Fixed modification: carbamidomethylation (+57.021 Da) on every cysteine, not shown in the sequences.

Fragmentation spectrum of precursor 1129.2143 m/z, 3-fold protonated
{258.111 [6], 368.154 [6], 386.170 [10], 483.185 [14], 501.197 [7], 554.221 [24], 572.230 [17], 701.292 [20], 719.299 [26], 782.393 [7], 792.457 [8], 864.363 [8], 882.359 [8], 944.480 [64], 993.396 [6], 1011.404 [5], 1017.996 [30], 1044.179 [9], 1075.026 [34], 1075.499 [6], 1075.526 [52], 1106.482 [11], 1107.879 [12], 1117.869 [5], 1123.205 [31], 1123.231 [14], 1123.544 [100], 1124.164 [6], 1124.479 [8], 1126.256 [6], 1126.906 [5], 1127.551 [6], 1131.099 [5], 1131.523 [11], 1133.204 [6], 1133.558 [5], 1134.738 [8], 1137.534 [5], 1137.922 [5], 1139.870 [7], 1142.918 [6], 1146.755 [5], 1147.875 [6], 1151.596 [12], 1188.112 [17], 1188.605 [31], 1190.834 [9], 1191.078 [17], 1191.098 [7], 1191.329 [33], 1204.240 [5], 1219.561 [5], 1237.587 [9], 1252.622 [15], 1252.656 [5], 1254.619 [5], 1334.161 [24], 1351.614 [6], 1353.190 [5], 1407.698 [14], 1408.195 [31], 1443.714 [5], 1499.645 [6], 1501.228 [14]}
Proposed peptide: EQQN(+0.98)AFYEILNM(+15.99)PNLNEEQRN(+0.98)GFIQSLK
Est. probability: 70%
Not ruled out: EQQN(+0.98)AFYEILNM(+15.99)PNLN(+0.98)EEQRNGFIQSLK (5%); EQQN(+0.98)AFYEILNM(+15.99)PNLNEEQ(+0.98)RNGFIQSLK (5%); another sequence or form (20%)
Protein: Immunoglobulin G-binding protein A (spa, P38507)
Residues: 161-188
Organism: Staphylococcus aureus
Neutral mass: 3384.621 Da
Ion assignments under the best match: 258.111 [b2] | 368.154 [b3-H2O] | 386.170 [b3] | 483.185 [b4-H2O] | 501.197 [b4] | 554.221 [b5-H2O] | 572.230 [b5] | 701.292 [b6-H2O] | 719.299 [b6] | 782.393 [y13 2+] | 792.457 [y7] | 864.363 [b7-H2O] | 882.359 [b7] | 944.480 [y16 2+] | 993.396 [b8-H2O] | 1011.404 [b8] | 1017.996 [y17 2+] | 1075.026 [y18 2+] | 1075.526 [y18 2+ isotope] | 1106.482 [b9-H2O] | 1107.879 [parent-CH4SO 3+] | 1123.205 [parent-H2O 3+] | 1123.544 [parent-NH3 3+] | 1124.479 [b9] | 1188.112 [y20 2+] | 1188.605 [y20 2+ isotope] | 1219.561 [b10-H2O] | 1237.587 [b10] | 1252.622 [y21 2+] | 1334.161 [y22 2+] | 1351.614 [b11] | 1407.698 [y23 2+] | 1408.195 [y23 2+ isotope]

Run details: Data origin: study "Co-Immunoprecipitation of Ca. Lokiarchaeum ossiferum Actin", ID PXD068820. The material is from Candidatus Lokiarchaeum ossiferum. Conditions of this sample: material: formaldehyde-crosslinked cell lysate; treatment: IgG beads (control); extract: immunoprecipitation, on-bead digest. The proteins had been digested by trypsin. The experiment used timsTOF HT as its mass spectrometer.